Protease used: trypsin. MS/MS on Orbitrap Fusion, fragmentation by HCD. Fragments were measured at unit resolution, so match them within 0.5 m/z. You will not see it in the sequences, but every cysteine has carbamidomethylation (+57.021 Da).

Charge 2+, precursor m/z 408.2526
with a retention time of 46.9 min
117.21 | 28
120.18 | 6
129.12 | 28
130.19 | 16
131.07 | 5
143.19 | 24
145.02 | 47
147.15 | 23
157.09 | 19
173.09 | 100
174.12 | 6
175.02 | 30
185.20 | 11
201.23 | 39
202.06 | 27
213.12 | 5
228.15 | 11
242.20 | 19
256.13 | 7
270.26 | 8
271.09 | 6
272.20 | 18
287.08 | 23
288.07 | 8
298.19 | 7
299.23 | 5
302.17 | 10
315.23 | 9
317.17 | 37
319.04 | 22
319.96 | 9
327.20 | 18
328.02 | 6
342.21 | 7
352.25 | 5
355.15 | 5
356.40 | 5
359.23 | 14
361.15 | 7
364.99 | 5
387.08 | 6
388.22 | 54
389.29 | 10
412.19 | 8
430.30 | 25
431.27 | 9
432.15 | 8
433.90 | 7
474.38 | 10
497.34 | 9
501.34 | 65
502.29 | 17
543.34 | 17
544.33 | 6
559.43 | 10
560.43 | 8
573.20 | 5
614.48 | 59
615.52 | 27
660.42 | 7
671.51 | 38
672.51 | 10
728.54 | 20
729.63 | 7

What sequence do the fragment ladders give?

The 2+ precursor ion, m/z 408.2526, has neutral mass 814.491 Da.

In the y series, reading runs from the C-terminus and begins at water plus a proton (19.018):
y1 147.15: +128.13 = K/Q
y3 317.17: +170.02 = a gap that fits A + V, or G + L/I (order open)
y4 388.22: +71.05 = A
y5 501.34: +113.12 = L/I
y6 614.48: +113.14 = L/I
y7 671.51: +57.03 = G
y8 728.54: +57.03 = G
Mass difference, last y ion to MH+: 86.96 = S

b ions: N-terminus first, starting mass one proton (1.007):
b2 145.02: +144.01 = a gap that fits G + S (order open)
b3 202.06: +57.04 = G
b4 315.23: +113.17 = L/I

Together the steps give SGGLLA{170.02}(K/Q), with each open stretch written as its mass. L = Leu or Ile.

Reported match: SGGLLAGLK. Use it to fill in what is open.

170.02 Da is GL, whose residues add up to 170.106.
Whole peptide: calculated 814.491 Da, measured 814.491.

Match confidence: 0.99
What each peak is: 129.12: y1-H2O; 145.02: b2; 147.15: y1; 202.06: b3; 242.20: y2-H2O; 315.23: b4; 317.17: y3; 388.22: y4; 389.29: y4 M+1; 501.34: y5; 502.29: y5 M+1; 614.48: y6; 615.52: y6 M+1; 671.51: y7; 672.51: y7 M+1; 728.54: y8; 729.63: y8 M+1